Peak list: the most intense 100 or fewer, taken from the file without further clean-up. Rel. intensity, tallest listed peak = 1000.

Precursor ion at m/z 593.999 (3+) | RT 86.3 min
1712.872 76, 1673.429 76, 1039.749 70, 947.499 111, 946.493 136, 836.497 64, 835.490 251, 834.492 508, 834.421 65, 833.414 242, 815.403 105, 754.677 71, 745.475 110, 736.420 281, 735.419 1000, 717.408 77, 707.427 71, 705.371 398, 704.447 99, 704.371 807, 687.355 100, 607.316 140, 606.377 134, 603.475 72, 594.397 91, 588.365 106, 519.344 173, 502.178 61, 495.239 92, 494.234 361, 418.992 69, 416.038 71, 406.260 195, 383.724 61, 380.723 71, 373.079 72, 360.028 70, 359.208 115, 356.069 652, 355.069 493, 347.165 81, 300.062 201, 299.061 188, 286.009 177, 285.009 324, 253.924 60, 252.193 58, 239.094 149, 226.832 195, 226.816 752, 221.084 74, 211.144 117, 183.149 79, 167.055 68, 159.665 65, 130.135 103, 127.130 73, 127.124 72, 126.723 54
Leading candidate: (+304.21)-TISEVIEPIFGDR - 99%
Modifications: a TMTpro tag on the N-terminus
Theoretical neutral mass: 1778.9739 Da
Intensity explained: 55%
Bonds covered: 10 of 12
Source protein: Uncharacterized protein (Bd3693, Q6MH64)
Position in protein: 85-97
Protein's organism: Bdellovibrio bacteriovorus
Neutral mass: 1778.975 Da
Identified fragments: b4 = 735.42; y6 = 704.37; b5 = 834.49; y6 iso1 = 705.37; y4 = 494.23; b4 iso1 = 736.42; b5 iso1 = 835.49; y7 = 833.41; b1 = 406.26; b2 = 519.34; y5 = 607.32; y8 = 946.49; b3 = 606.38; int(PI) = 211.14; y8 iso1 = 947.50; b3-18 = 588.37; y7-18 = 815.40; reporter = 130.14; y4 iso1 = 495.24; y3 = 347.17; int(PI-28) = 183.15; b4-18 = 717.41; reporter = 127.13; reporter = 127.12; a4 = 707.43; y7 iso1 = 834.42; b5 iso2 = 836.50

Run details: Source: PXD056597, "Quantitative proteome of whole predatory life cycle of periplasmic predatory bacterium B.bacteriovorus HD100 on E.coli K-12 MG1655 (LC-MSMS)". Species: Bdellovibrio bacteriovorus HD100. The sample: strain: HD100 and K-12 MG1655; material: cell pellet; genotype: wild type; medium: Ca/HEPES buffer. Cleavage enzyme: trypsin. The experiment used Orbitrap Fusion Lumos as its mass spectrometer.